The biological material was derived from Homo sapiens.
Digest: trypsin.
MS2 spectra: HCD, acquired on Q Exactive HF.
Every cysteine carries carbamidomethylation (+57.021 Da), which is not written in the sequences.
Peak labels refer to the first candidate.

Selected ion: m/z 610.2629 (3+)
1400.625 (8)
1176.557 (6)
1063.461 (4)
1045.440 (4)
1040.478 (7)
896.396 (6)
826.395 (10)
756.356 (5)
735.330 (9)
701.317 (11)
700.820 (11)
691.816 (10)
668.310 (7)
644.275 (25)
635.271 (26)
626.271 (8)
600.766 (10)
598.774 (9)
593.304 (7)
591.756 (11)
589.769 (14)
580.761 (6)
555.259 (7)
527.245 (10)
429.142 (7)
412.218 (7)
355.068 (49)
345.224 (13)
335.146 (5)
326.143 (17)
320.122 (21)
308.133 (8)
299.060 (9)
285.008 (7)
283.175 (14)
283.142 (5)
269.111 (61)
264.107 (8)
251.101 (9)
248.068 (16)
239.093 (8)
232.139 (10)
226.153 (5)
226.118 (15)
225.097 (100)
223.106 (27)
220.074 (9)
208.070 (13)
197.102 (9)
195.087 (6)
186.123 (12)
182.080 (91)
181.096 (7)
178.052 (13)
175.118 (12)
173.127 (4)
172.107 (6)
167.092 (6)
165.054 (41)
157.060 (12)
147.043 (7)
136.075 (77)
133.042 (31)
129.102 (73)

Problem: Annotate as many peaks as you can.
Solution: 133.042: imm(C(cam)) | 136.075: imm(Y) | 182.080: y1+ | 197.102: a2+ | 220.074: internal CS-CO | 225.097: b2+ | 248.068: internal CS | 251.101: y2-H2O+ | 269.111: y2+ | 308.133: b3-H2O+ | 326.143: b3+ | 429.142: y3+ | 591.756: b10-H2O++ | 600.766: b10++ | 635.271: b11-H2O++ | 644.275: b11++ | 668.310: b6+ | 691.816: b12-H2O++ | 700.820: b12++ | 701.317: b12++ M+1 | 1040.478: b9+ | 1400.625: b12+

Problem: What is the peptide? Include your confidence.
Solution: SHTGERPFQCSLCSY, probability 0.99

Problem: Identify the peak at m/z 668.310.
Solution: The peak at m/z 668.310 belongs to b6+, i.e. the first 6 residues (SHTGER), charge 1+.

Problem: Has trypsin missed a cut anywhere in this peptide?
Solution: Zero missed sites.